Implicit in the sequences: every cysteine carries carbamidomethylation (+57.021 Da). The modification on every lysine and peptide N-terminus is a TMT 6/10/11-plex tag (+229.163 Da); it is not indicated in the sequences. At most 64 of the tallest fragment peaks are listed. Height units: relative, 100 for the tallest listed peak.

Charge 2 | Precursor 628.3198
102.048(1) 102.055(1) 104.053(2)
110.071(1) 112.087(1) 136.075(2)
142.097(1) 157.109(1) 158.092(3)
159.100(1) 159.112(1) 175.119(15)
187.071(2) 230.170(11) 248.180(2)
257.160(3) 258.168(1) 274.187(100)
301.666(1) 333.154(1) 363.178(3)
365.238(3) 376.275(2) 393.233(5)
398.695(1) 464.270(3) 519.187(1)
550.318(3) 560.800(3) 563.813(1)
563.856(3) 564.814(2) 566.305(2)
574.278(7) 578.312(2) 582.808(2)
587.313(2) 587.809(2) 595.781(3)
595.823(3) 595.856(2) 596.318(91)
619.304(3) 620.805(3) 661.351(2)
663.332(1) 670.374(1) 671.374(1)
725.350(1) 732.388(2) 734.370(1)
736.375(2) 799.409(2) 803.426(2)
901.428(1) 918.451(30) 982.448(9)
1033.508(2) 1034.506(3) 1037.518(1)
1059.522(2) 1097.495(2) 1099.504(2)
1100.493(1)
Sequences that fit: {"YANM[+15.9949]AADVR": "99%"}
Molecular formula: C50[13C]4H87N14[15N]O17S
Bonds covered: 6 of 8
Protein: 3-methyl-2-oxobutanoate hydroxymethyltransferase (panB, A0A6P1Z9Z6)
Precursor neutral mass: 1254.625 Da
Order taken from the database: A5-D7
Identified fragments: {"M immonium": 104.05, "R-NH3 immonium": 112.09, "Y immonium": 136.08, "y1-H2O": 157.11, "y1-NH3": 158.09, "y1": 175.12, "AD internal": 187.07, "intact tag": 230.17, "y2-NH3": 257.16, "y2": 274.19, "a1": 365.24, "b1": 393.23, "b2": 464.27, "a3": 550.32, "b3": 578.31, "precursor-CH4SO²⁺": 596.32, "b4-CH4SO": 661.35, "b4": 725.35, "b5-CH4SO": 732.39, "y8-CH4SO": 799.41, "b6-CH4SO": 803.43, "b7-CH4SO": 918.45, "b7": 982.45}

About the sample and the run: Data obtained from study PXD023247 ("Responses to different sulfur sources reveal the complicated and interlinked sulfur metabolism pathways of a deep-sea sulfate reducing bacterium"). Sampled organism(s): Oceanidesulfovibrio marinus. Sample conditions: run type: fraction series; strain: CS1; material: cells. Digested with trypsin. These are HCD spectra acquired on Q Exactive Plus.